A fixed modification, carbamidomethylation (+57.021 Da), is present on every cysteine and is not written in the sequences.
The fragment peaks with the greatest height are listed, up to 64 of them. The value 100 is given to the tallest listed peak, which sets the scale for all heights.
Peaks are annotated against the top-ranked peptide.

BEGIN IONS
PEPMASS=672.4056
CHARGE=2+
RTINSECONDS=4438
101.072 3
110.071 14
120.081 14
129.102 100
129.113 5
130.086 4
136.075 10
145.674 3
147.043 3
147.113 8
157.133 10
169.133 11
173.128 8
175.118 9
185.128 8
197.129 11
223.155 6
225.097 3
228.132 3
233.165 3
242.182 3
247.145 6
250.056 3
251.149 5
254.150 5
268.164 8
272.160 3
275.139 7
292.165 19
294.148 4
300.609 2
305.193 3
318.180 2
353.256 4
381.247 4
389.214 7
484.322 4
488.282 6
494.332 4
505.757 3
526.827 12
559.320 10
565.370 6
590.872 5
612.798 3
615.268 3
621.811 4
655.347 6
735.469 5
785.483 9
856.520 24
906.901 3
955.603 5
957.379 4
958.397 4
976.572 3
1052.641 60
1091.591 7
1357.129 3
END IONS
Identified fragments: 147.113 -> y1, 318.180 -> y4, 1052.641 -> y12, 526.827 -> y12²⁺, 590.872 -> y13²⁺, 292.165 -> b2, 389.214 -> b3, 488.282 -> b4, 559.320 -> b5, 785.483 -> b7, 856.520 -> b8, 955.603 -> b9, 129.102 -> y1-H2O, 130.086 -> y1-NH3, 275.139 -> b2-NH3, 228.132 -> int VAG, 268.164 -> int PVA, 381.247 -> int PVAL, 494.332 -> int PVALL, 565.370 -> int PVALLA, 136.075 -> immonium Y
Leading candidate: YKPVALLAVAGGGK
Confidence: 0.99
Monoisotopic mass: 1342.7973 Da
Mass error: -0.5 ppm
Matched intensity: 61%
Backbone bonds with an ion: 10 of 13
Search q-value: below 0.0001
Protein: Oxidoreductase, NAD(P)H-FMN and ferric iron reductase (BATR1942_02270, A0ABM5LU70)
Residues: 96-109
Species: Bacillus atrophaeus
Order taken from the database: none

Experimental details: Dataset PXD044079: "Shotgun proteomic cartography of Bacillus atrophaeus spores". The biological source of the sample is Bacillus atrophaeus ATCC 9372. Experimental condition: strain: ATCC 9372; material: spores; extract: SDS-PAGE single band, trypsin digest. Digestion protease: trypsin. Acquired on Q Exactive HF.